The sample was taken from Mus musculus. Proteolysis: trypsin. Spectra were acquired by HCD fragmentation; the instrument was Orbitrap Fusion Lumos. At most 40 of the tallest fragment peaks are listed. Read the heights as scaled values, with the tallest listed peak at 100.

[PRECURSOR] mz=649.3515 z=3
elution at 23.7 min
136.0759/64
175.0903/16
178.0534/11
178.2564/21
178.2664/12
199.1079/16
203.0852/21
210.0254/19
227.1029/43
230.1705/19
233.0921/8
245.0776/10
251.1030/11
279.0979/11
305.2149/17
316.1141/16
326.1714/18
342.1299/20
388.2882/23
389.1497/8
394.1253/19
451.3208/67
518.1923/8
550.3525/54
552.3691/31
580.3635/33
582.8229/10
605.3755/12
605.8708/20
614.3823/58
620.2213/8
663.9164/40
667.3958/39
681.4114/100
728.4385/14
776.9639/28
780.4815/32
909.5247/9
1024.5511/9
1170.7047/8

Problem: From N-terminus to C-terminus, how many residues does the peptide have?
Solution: 11 amino acid residues.

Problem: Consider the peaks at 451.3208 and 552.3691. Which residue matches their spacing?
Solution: For a gap of 101.0483, the match is threonine (T), with residue mass 101.0477.

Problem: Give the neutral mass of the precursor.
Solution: Mass (neutral) 1945.033 Da, computed as (m/z − 1.00728) × 3.

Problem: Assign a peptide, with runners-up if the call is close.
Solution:
1. YDDPEVQK(+304.21)DTK(+304.21): near certain

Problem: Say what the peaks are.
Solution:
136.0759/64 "Imm-Y"
175.0903/16 "?"
178.0534/11 "?"
178.2564/21 "?"
178.2664/12 "?"
199.1079/16 "internal PE-CO"
203.0852/21 "?"
210.0254/19 "?"
227.1029/43 "internal PE"
230.1705/19 "?"
233.0921/8 "?"
245.0776/10 "?"
251.1030/11 "a(2)"
279.0979/11 "b(2)"
305.2149/17 "tag ion"
316.1141/16 "?"
326.1714/18 "internal PEV"
342.1299/20 "internal DPE"
388.2882/23 "?"
389.1497/8 "?"
394.1253/19 "b(3)"
451.3208/67 "y(1)"
518.1923/8 "?"
550.3525/54 "y(4) 2+"
552.3691/31 "y(2)"
580.3635/33 "?"
582.8229/10 "?"
605.3755/12 "y(5)-H2O 2+"
605.8708/20 "y(5)-NH3 2+"
614.3823/58 "y(5) 2+"
620.2213/8 "b(5)"
663.9164/40 "y(6) 2+"
667.3958/39 "y(3)"
681.4114/100 "?"
728.4385/14 "y(7) 2+"
776.9639/28 "y(8) 2+"
780.4815/32 "?"
909.5247/9 "?"
1024.5511/9 "?"
1170.7047/8 "?"

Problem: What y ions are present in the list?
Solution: y1, y2, y3, y4, y5, y6, y7 and y8.

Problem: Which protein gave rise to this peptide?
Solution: Stress-70 protein, mitochondrial (Hspa9, P38647), residues 128 to 138.

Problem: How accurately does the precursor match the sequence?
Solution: m/z (calc) = 649.3503; error = +1.9 ppm.